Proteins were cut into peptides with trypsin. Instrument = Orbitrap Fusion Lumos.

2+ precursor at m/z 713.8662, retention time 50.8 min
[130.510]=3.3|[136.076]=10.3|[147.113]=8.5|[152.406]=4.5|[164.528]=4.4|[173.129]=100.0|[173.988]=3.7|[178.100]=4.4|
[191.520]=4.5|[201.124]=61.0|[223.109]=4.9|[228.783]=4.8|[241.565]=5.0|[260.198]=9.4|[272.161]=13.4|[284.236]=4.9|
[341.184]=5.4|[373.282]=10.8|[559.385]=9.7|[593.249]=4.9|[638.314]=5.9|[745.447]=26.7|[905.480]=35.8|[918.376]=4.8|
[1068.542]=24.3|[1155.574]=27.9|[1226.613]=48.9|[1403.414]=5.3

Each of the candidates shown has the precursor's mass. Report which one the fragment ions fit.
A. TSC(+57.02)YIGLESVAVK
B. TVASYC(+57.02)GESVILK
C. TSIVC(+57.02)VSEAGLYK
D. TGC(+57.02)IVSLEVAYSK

It's B: TVASYC(+57.02)GESVILK.

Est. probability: 0.99
Labelled peaks: 136.076 [immonium Y] | 147.113 [y1] | 173.129 [a2] | 201.124 [b2] | 260.198 [y2] | 272.161 [b3] | 341.184 [b4-H2O] | 373.282 [y3] | 559.385 [y5] | 745.447 [y7] | 905.480 [y8] | 1068.542 [y9] | 1155.574 [y10] | 1226.613 [y11]